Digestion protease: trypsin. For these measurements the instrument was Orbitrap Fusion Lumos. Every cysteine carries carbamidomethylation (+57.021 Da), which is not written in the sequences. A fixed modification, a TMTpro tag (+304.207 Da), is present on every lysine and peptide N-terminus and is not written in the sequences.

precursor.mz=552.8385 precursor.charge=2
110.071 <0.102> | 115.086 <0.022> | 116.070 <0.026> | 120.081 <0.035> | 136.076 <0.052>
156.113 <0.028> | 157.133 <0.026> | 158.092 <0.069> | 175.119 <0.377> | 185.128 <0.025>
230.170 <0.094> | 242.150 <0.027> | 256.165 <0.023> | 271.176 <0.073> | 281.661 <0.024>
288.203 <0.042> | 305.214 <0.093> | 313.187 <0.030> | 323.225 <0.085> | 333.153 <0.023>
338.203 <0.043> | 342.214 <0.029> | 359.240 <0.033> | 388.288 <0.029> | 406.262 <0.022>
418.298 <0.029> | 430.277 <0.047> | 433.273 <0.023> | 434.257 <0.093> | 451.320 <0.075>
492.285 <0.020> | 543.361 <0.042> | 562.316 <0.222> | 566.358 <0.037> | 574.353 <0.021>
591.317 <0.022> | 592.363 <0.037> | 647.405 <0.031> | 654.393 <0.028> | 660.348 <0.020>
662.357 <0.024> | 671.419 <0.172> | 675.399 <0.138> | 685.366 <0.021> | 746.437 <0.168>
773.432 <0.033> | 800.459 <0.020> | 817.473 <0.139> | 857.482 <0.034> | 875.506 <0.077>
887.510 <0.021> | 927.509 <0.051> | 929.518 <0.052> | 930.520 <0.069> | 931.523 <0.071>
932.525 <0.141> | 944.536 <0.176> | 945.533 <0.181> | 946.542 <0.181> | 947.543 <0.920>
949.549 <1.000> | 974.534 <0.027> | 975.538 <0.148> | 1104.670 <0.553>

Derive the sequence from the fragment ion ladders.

The uncharged mass of the precursor at m/z 552.8385 (2+) is 1103.662 Da.

y-ion series, C-terminus onward, starting at 19.018 (water plus a proton):
y1 175.119: +156.101 = R
y2 288.203: +113.084 = L/I
y3 359.240: +71.037 = A
y4 430.277: +71.037 = A
y5 543.361: +113.084 = L/I
y6 671.419: +128.058 = Q
From the last y ion up to MH+: 433.25 = E with the terminal +304.21

Stepping through the b ions from the N-terminus, beginning from a proton (1.007):
b1 434.257: +433.250 = E with the terminal +304.21
b2 562.316: +128.059 = Q
b3 675.399: +113.083 = L/I
b4 746.437: +71.038 = A
b5 817.473: +71.036 = A
MH+ - H2O - last b ion: 269.19 = a gap that fits L/I + R (order open)

For the matched peptide, EQLAALR, the calculated mass is 1103.662 Da. Note that the steps do not separate L from I.

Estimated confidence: secure
Peak labels:
| m/z | ion |
|---|---|
| 175.119 | y1 |
| 288.203 | y2 |
| 359.240 | y3 |
| 430.277 | y4 |
| 543.361 | y5 |
| 671.419 | y6 |
| 434.257 | b1 |
| 562.316 | b2 |
| 675.399 | b3 |
| 746.437 | b4 |
| 817.473 | b5 |
| 158.092 | y1-NH3 |
| 271.176 | y2-NH3 |
| 342.214 | y3-NH3 |
| 654.393 | y6-NH3 |
| 406.262 | a1 |
| 647.405 | a3 |
| 1104.670 | prec |
| 256.165 | int(LAA) |
| 313.187 | int(QLA) |
| 305.214 | whole tag |